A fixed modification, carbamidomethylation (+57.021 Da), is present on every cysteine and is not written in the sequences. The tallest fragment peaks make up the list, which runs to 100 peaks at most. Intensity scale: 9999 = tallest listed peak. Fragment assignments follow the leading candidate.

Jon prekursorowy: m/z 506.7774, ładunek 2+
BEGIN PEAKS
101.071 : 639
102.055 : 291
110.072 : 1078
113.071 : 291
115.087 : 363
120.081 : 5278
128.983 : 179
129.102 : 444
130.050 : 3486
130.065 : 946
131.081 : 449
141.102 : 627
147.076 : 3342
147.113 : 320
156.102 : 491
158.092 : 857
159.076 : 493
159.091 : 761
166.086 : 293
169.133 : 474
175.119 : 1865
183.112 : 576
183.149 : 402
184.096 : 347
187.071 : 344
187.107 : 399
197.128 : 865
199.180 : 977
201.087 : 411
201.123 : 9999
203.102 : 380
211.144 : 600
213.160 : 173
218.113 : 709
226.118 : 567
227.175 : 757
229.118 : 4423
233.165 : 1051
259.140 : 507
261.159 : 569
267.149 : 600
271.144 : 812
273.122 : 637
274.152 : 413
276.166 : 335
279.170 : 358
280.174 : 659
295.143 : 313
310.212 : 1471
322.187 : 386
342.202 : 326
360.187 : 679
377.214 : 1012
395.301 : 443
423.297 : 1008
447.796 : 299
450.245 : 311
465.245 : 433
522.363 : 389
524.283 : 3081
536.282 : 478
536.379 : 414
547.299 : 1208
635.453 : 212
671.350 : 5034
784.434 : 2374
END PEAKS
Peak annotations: 175.119 is y1, 276.166 is y2, 377.214 is y3, 524.283 is y4, 671.350 is y5, 784.434 is y6, 229.118 is b2, 342.202 is b3, 158.092 is y1-NH3, 259.140 is y2-NH3, 360.187 is y3-NH3, 201.123 is a2, 199.180 is internal LL-CO, 203.102 is internal TT, 227.175 is internal LL, 233.165 is internal LF-CO, 261.159 is internal LF, 267.149 is internal FF-CO, 295.143 is internal FF, 120.081 is Imm-F
Proposed peptide: DLLFFTTR
Assignment confidence: 99%
Not ruled out: none in contention
Chemical formula: C48H73N11O13; Precursor error: +1.3 ppm; Explained intensity: 57%; Backbone bonds with an ion: 6 of 7; Measured neutral mass: 1011.540 Da; Order not shown by the fragments: D1-L2

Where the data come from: The sample comes from Synechococcus elongatus PCC 7942 = FACHB-805. Protease used: trypsin. MS instrument: Q Exactive.